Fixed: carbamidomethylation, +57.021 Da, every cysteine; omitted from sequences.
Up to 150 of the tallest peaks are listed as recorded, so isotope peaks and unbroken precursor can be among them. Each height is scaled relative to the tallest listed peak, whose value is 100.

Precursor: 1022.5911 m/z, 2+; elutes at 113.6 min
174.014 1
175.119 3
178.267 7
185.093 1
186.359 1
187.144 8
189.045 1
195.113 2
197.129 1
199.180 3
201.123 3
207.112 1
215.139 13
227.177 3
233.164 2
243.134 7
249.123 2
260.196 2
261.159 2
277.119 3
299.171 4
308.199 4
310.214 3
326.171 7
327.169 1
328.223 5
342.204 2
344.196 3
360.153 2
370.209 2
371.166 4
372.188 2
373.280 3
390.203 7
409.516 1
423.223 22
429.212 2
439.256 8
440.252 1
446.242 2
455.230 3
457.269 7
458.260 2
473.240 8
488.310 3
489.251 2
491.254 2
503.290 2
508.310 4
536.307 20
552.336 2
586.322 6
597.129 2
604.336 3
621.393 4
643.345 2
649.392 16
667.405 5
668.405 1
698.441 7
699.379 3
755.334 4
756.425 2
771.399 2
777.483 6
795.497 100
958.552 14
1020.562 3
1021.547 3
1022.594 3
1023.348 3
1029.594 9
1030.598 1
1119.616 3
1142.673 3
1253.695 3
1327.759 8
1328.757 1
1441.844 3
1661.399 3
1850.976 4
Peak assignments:
260.196,y2 +IK
373.280,y3 +L
488.310,y4 +D
698.441,y6 +PL
795.497,y7 +P
958.552,y8 +Y
1029.594,y9 +A
1142.673,y10 +I
1327.759,y12 +GQ
215.139,b2 +TI
328.223,b3 +I
457.269,b4 +E
604.336,b5 +F
777.483,y7-H2O
1253.695,y11-NH3
197.129,b2-H2O
310.214,b3-H2O
439.256,b4-H2O
586.322,b5-H2O
756.425,b7-H2O
187.144,a2
1022.594,p^2+
195.113,internal PP
199.180,internal II-CO
227.177,internal II
233.164,internal FL-CO
243.134,internal IE
249.123,internal EF-CO
261.159,internal FL
277.119,internal EF
299.171,internal LGQ
308.199,internal PPL
326.171,internal PLD
342.204,internal LDL
370.209,internal GQIA
372.188,internal IEF-H2O
390.203,internal IEF
423.223,internal PPLD
429.212,internal AYPP
446.242,internal FLGQ
536.307,internal PPLDL
552.336,internal PLDLI
649.392,internal PPLDLI
1030.598,y9 iso1
1328.757,y12 iso1
Ranked matches:
#1 TIIEFLGQIAYPPLDLIK (99%)
Molecular formula: C99H158N20O26
Explained intensity: 78%
Backbone bonds with an ion: 13 of 17
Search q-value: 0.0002

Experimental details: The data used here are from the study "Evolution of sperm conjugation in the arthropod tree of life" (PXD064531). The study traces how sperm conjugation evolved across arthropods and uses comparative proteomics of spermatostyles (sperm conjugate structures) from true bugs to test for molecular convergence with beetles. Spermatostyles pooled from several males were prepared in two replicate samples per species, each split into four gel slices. Sample conditions: organism: Cuerna striata; material: spermatostyles (pooled from several males); extract: SDS-PAGE gel slice, in-gel tryptic digest; fraction: gel slice 3. Enzyme: trypsin. Source instrument: Orbitrap Fusion Lumos.